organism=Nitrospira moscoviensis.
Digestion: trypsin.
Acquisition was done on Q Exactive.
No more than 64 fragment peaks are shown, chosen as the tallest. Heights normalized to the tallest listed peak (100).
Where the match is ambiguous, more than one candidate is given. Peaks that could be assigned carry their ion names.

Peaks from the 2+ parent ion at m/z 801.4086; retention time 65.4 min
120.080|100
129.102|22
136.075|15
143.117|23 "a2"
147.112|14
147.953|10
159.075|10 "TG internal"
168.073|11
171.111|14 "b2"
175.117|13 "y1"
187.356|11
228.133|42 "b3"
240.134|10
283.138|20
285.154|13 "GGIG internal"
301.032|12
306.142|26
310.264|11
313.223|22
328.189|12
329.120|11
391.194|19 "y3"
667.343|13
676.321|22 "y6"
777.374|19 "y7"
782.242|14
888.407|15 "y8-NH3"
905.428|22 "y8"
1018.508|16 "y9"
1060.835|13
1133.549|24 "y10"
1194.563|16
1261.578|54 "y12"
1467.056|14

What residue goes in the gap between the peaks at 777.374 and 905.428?
The gap equals 128.054 and corresponds to glutamine (Q), which has a residue mass of 128.059.

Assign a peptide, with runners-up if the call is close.
1) LGGIGADIQTGLDESR (high, 99%)

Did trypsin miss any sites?
Zero.

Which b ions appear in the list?
b2 and b3.

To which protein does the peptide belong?
Chromosome partition protein Smc (smc, A0A0K2G869), residues 766 to 781.